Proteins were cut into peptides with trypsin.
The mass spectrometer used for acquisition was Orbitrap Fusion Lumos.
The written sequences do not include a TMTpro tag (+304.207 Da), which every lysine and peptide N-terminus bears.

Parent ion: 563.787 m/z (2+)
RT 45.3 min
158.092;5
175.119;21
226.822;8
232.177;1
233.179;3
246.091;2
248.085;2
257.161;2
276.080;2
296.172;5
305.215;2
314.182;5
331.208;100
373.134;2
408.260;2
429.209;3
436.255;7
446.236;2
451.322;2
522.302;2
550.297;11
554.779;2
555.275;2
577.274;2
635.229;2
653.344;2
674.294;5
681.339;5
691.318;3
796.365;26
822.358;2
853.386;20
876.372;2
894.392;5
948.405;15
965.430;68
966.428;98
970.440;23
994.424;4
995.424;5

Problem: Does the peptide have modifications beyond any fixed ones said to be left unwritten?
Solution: No.

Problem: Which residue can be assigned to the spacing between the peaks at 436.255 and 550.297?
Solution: Observed difference: 114.042. Matching residue: asparagine (N). Residue mass: 114.043.

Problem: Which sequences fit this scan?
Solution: MNMDGVR, firm

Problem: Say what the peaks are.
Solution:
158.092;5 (y1-NH3)
175.119;21 (y1)
226.822;8 (?)
232.177;1 (?)
233.179;3 (?)
246.091;2 (int NM)
248.085;2 (?)
257.161;2 (y2-NH3)
276.080;2 (?)
296.172;5 (?)
305.215;2 (whole tag)
314.182;5 (y3-NH3)
331.208;100 (y3)
373.134;2 (?)
408.260;2 (a1)
429.209;3 (y4-NH3)
436.255;7 (b1)
446.236;2 (y4)
451.322;2 (?)
522.302;2 (a2)
550.297;11 (b2)
554.779;2 (parent-H2O^2)
555.275;2 (parent-NH3^2)
577.274;2 (y5)
635.229;2 (?)
653.344;2 (a3)
674.294;5 (y6-NH3)
681.339;5 (b3)
691.318;3 (y6)
796.365;26 (b4)
822.358;2 (?)
853.386;20 (b5)
876.372;2 (?)
894.392;5 (?)
948.405;15 (?)
965.430;68 (?)
966.428;98 (?)
970.440;23 (?)
994.424;4 (?)
995.424;5 (?)

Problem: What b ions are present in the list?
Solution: b1, b2, b3, b4 and b5.

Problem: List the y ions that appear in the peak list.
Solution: y1, y3, y4, y5 and y6.

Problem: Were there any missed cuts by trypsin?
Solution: No site was missed.